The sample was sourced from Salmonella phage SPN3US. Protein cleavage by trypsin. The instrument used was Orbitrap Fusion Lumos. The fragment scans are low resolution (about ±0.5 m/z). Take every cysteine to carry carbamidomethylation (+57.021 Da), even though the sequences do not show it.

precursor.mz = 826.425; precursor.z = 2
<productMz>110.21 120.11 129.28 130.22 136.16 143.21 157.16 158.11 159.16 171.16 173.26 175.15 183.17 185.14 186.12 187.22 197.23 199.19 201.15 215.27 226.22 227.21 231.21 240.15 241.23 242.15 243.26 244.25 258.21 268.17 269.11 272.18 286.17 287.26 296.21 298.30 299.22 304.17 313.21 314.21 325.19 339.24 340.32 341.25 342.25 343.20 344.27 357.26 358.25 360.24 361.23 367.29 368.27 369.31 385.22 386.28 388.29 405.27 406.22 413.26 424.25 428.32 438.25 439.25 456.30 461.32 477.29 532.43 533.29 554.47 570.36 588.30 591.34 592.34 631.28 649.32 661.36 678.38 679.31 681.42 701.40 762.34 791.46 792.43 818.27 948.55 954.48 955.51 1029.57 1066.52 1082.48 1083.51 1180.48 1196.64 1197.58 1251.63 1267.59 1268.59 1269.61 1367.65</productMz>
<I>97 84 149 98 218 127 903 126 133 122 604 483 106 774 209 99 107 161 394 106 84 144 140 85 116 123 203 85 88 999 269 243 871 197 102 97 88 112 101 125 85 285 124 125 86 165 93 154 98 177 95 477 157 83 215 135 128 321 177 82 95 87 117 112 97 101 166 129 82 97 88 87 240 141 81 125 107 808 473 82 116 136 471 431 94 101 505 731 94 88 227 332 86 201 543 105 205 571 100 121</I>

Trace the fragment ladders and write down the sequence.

The precursor sits at m/z 826.425 with charge 2+, so the neutral mass is 1650.835 Da.

y fragments, read from the C-terminus, starting with one water and one proton (19.018):
y1 175.15: +156.13 = R
y2 304.17: +129.02 = E
y3 405.27: +101.10 = T
y4 591.34: +186.07 = W
y5 678.38: +87.04 = S
y6 791.46: +113.08 = L/I
y7 954.48: +163.02 = Y
y8 1082.48: +128.00 = K/Q
y9 1196.64: +114.16 = N
y10 1267.59: +70.95 = A
Delta mass, final y ion to intact peptide (MH+): 384.25 = an unresolved gap

b series | from N-terminus | start H+ (1.007):
b2 185.14: +184.13 = a gap (could be A + L/I, or P + S, in either order)
b3 286.17: +101.03 = T
b4 385.22: +99.05 = V
b5 456.30: +71.08 = A
b6 570.36: +114.06 = N

Sequence with mass gaps: [184.13]TVAN(K/Q)YLSWTER. I and L are not distinguished.

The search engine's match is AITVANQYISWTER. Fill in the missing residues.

AI accounts for the 184.13 gap (calc. 184.121).
Total: 1650.837 Da calculated, 1650.835 Da from the precursor.

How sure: 99%
Fragment ions: 175.15 (y1), 304.17 (y2), 405.27 (y3), 591.34 (y4), 678.38 (y5), 791.46 (y6), 954.48 (y7), 1082.48 (y8), 1196.64 (y9), 1267.59 (y10), 185.14 (b2), 286.17 (b3), 385.22 (b4), 456.30 (b5), 570.36 (b6), 661.36 (y5-NH3), 268.17 (b3-H2O), 367.29 (b4-H2O), 438.25 (b5-H2O), 681.42 (b7-NH3), 157.16 (a2), 258.21 (a3), 357.26 (a4), 428.32 (a5), 136.16 (Imm-Y), 159.16 (Imm-W), 368.27 (b4-H2O isotope)